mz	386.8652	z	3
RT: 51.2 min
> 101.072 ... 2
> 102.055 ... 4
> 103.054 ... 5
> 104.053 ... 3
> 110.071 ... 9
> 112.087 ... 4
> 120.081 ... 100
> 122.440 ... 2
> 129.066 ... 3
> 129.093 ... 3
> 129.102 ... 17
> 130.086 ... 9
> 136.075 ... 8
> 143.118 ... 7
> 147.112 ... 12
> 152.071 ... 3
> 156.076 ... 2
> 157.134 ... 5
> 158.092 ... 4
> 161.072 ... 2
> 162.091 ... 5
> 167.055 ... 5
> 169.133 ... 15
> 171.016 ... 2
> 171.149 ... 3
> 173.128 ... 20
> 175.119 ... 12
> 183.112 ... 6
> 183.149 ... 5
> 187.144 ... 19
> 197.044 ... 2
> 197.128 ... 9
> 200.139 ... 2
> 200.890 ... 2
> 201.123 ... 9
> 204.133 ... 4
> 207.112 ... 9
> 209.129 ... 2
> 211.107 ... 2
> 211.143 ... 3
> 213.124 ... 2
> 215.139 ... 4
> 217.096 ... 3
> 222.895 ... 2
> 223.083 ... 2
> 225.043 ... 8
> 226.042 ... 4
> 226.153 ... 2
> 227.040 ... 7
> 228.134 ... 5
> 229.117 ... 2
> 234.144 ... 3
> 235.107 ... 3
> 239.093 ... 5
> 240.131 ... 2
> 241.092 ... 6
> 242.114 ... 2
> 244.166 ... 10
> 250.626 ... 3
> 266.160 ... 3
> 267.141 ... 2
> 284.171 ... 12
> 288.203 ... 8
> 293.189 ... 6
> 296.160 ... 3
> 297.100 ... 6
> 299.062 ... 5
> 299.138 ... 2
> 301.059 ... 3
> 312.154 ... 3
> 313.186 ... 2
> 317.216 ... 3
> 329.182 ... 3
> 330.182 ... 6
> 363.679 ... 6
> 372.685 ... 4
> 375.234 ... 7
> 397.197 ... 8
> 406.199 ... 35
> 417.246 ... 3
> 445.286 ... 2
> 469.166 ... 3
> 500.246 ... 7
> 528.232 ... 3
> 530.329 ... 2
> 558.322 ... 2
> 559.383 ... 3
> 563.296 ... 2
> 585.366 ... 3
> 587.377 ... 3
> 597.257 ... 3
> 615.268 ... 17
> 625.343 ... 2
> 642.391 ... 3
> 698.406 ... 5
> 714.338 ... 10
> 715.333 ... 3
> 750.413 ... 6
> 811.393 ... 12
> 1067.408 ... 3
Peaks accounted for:
ion	m/z
y1 +K	147.112
y2 +H	284.171
y3^2+ +E	207.112
y4 +S	500.246
y4^2+	250.626
y5 +D	615.268
y6 +V	714.338
y7 +P	811.393
y7^2+	406.199
b2 +FS	235.107
y1-18	129.102
y1-17	130.086
y2-18	266.160
y2-17	267.141
y4-17^2+	242.114
y5-18	597.257
y5-18^2+	299.138
y7-18^2+	397.197
b2-18	217.096
b3-18	330.182
internal PV-28	169.133
internal SL-28	173.128
internal SL-18	183.112
internal LP-28	183.149
internal PV	197.128
internal SL	201.123
internal LP	211.143
internal PVD	312.154
internal DSEH	469.166
internal PVDSE	528.232
imm(E)	102.055
imm(H)	110.071
imm(F)	120.081
Interpretation: FSLPVDSEHK (confidence 99%)
Formula: C52H79N13O17; Bonds covered: 8 of 9; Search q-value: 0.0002; Stretches of unproven order: F1-S2

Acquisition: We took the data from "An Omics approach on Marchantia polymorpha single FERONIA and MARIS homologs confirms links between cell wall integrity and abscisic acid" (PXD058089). The material is from Marchantia polymorpha. For digestion, trypsin was used. The measurements used Q Exactive Plus as the mass spectrometer and HCD for fragmentation.